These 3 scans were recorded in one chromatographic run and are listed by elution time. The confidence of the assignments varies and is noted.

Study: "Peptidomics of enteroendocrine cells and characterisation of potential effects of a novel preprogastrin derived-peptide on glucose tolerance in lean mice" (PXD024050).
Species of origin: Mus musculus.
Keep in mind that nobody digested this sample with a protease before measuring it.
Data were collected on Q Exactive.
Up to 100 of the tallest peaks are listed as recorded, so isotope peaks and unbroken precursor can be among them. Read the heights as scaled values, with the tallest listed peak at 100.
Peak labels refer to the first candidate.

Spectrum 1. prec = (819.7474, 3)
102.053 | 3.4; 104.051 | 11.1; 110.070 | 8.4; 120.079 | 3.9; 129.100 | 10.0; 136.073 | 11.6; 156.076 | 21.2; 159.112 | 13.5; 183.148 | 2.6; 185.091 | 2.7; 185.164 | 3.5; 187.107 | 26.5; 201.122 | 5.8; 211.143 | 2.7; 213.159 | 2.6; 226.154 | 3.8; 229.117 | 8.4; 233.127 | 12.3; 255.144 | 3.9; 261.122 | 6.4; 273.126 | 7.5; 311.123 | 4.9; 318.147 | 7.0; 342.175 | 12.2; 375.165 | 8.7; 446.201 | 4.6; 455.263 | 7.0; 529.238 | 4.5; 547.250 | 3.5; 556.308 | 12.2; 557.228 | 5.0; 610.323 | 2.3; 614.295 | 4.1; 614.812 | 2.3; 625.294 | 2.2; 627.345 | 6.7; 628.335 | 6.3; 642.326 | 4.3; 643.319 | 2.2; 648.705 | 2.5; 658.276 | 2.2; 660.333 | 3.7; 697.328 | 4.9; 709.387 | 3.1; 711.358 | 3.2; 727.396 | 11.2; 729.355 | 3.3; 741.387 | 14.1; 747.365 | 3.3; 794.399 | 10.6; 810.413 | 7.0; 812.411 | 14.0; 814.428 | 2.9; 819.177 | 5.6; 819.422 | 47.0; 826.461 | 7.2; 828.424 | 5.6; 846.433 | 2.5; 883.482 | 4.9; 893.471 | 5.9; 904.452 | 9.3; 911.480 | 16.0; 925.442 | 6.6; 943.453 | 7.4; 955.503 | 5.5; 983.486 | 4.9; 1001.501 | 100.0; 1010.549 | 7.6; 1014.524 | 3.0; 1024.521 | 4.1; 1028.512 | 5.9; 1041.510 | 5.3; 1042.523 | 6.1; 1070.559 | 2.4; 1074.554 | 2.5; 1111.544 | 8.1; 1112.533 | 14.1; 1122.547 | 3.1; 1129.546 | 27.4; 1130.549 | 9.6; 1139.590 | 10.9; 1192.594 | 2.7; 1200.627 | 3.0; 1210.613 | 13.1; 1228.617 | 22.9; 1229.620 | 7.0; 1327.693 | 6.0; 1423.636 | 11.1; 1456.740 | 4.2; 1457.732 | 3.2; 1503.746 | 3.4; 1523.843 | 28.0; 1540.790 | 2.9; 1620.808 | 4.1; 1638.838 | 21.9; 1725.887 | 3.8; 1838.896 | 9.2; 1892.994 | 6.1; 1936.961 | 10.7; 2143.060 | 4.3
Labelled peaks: Imm-E (102.053); Imm-M (104.051); Imm-H (110.070); Imm-Y (136.073); y1+ (156.076); a2+ (159.112); internal-PS (185.091); b2+ (187.107); internal-TV (201.122); internal-PK (226.154); internal-VE (229.117); internal-PY-CO (233.127); y2+ (255.144); internal-PY (261.122); b3+ (318.147); y3+ (342.175); internal-PYN (375.165); internal-PYNA (446.201); y4+ (455.263); internal-PYNAT (547.250); y5+ (556.308); b12++ (614.812); y6+ (627.345); internal-PYNATL (660.333); y7+ (741.387); y8+ (904.452); y9-H2O+ (983.486); y9+ (1001.501); b10+ (1028.512); y20++ (1070.559); b11-H2O+ (1111.544); b11-NH3+ (1112.533); b11+ (1129.546); b11+ 13C (1130.549); a12+ (1200.627); b12-H2O+ (1210.613); b12+ (1228.617); b12+ 13C (1229.620); b13+ (1327.693); b14+ (1456.740); b14+ 13C (1457.732)
Top hit: SVMPSPKVSDTVVEPYNATLSVH, 0.99
Intensity explained: 54%; Backbone bonds with an ion: 15 of 22

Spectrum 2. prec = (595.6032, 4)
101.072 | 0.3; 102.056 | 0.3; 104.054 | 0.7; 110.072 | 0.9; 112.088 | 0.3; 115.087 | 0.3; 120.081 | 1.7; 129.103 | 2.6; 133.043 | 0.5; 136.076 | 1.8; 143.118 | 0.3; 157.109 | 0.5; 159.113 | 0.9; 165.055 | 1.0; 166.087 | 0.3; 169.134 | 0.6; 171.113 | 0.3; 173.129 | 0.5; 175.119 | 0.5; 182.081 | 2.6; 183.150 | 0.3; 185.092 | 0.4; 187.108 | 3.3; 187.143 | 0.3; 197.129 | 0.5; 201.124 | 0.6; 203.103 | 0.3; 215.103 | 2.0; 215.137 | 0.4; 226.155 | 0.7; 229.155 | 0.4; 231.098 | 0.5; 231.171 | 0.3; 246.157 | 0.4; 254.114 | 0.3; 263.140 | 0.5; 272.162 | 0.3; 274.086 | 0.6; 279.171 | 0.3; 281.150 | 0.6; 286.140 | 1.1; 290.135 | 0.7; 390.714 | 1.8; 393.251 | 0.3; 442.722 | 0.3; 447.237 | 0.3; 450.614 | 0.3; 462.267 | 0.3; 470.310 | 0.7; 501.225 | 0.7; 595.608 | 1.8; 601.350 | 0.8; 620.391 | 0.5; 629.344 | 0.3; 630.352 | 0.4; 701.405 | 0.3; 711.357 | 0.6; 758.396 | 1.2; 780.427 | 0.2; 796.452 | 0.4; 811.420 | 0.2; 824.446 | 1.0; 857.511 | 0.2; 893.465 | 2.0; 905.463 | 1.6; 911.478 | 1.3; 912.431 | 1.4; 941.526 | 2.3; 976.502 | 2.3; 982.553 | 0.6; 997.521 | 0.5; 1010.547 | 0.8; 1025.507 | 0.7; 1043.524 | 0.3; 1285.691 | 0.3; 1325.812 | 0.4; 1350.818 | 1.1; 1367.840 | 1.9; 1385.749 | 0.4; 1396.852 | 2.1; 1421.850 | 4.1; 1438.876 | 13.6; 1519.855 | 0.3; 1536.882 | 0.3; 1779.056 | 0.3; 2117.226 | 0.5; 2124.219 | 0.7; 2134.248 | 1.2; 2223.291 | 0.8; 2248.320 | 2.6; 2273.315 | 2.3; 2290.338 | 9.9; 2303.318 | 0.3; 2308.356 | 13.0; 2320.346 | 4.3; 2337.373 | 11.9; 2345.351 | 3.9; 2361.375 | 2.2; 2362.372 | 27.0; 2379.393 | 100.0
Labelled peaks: Imm-Q (101.072); Imm-E (102.056); Imm-M (104.054); Imm-R-NH3 (112.088); y2+ (246.157); b8-H2O++ (462.267); b4+ (470.310); b5+ (601.350); y6+ (701.405); y7+ (857.511); b8+ (941.526); y11+ (1325.812); y12-NH3+ (1421.850); y12+ (1438.876); y13-NH3+ (1536.882); y15+ (1779.056); b18-NH3+ (2117.226); y18+ (2124.219); b18+ (2134.248); y19+ (2223.291); b19-NH3+ (2273.315); b19+ (2290.338); p+ (2379.393)
Top hit: RVTIMPKDIQLARRIRGERA, 0.60

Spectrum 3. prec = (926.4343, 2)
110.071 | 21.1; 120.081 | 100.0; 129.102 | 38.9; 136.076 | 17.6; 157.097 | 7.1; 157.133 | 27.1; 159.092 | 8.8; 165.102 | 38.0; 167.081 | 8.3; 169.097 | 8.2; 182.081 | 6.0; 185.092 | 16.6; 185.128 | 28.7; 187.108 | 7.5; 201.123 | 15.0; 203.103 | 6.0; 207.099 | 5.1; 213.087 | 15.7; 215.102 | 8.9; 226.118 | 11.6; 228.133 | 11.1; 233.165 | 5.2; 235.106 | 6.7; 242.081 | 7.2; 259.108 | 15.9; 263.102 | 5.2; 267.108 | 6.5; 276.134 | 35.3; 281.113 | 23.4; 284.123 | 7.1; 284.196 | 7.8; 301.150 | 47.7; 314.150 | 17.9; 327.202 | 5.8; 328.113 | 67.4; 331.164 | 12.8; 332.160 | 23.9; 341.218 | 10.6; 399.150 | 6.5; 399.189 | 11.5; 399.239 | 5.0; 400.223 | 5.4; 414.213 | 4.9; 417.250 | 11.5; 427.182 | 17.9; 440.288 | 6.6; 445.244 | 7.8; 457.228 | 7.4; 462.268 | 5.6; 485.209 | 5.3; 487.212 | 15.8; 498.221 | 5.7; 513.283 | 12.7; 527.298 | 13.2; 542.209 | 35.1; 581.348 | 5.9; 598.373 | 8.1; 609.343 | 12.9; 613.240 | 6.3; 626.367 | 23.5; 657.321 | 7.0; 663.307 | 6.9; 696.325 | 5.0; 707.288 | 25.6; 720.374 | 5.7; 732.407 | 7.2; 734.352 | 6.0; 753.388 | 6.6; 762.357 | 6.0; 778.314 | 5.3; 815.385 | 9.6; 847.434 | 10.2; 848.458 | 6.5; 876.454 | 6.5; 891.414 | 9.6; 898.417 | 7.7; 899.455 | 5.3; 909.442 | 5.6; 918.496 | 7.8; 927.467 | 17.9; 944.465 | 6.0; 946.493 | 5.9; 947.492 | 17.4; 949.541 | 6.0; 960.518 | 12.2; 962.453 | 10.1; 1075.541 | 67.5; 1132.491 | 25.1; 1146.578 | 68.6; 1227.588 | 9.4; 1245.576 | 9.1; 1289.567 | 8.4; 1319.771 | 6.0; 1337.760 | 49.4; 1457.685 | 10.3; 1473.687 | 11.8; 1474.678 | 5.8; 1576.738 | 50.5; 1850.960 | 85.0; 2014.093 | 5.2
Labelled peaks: Imm-H (110.071); Imm-F (120.081); y2-H2O+ (203.103); b2-NH3+ (259.108); b2+ (276.134); internal-PSF-H2O (314.150); internal-PSF (332.160); y8-H2O++ (399.189); internal-PSFI (445.244); y4+ (487.212); y6+ (657.321); b6+ (720.374); y8+ (815.385); b8-NH3+ (891.414); y11+ (1132.491); y12+ (1245.576); y15+ (1576.738)
Top hit: FQPSFIGMESAGIHETT, 0.90
Intensity explained: 23%; Backbone bonds with an ion: 6 of 16